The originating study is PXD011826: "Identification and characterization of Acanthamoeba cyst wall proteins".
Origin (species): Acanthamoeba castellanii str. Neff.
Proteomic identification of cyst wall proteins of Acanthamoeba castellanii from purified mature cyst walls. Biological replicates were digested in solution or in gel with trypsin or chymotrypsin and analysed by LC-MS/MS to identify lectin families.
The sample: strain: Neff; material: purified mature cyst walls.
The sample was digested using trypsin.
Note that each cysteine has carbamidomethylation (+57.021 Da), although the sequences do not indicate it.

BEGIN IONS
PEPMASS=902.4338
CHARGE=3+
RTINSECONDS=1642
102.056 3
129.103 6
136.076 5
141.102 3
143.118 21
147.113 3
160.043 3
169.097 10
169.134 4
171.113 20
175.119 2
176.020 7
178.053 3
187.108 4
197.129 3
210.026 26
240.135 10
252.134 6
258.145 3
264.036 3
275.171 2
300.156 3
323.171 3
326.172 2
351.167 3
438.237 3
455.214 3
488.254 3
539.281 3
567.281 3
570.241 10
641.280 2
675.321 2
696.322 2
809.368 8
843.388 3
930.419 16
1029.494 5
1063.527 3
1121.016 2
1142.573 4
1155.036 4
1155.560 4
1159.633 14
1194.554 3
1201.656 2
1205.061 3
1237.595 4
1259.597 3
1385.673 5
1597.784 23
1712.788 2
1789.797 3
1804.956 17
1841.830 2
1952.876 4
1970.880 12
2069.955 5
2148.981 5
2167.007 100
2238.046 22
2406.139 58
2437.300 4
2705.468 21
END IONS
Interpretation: AVEPAAPVEEDPDDKLVSFEEYQK [confident]
Mods: none
Precursor error: +1.5 ppm
Share of listed intensity explained: 72%
Backbone bonds with an ion: 19 of 23
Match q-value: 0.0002
Organism: Acanthamoeba castellanii
Precursor neutral mass: 2704.280 Da
Residues whose order the peaks leave open: A1-V2, P12-K15
Marked peaks:
| m/z | ion |
|---|---|
| 102.056 | Imm-E |
| 129.103 | y1-H2O |
| 136.076 | Imm-Y |
| 141.102 | int(PA-CO) |
| 143.118 | a2 |
| 147.113 | y1 |
| 169.097 | int(PA) |
| 169.134 | int(PV-CO) |
| 171.113 | b2 |
| 187.108 | int(VS) |
| 197.129 | int(PV) |
| 240.135 | int(PAA) |
| 258.145 | y2-NH3 |
| 275.171 | y2 |
| 300.156 | b3 |
| 326.172 | int(VEP) |
| 438.237 | y3 |
| 455.214 | int(PVEE) |
| 539.281 | b6 |
| 567.281 | y4 |
| 570.241 | int(PVEED) |
| 696.322 | y5 |
| 843.388 | y6 |
| 930.419 | y7 |
| 1029.494 | y8 |
| 1142.573 | y9 |
| 1155.036 | y20²⁺ |
| 1194.554 | y21-H2O²⁺ |
| 1259.597 | y22-NH3²⁺ |
| 1597.784 | y13 |
| 1712.788 | y14 |
| 1841.830 | y15 |
| 1952.876 | y16-H2O |
| 1970.880 | y16 |
| 2069.955 | y17 |
| 2148.981 | y18-H2O |
| 2167.007 | y18 |
| 2238.046 | y19 |
| 2406.139 | y21 |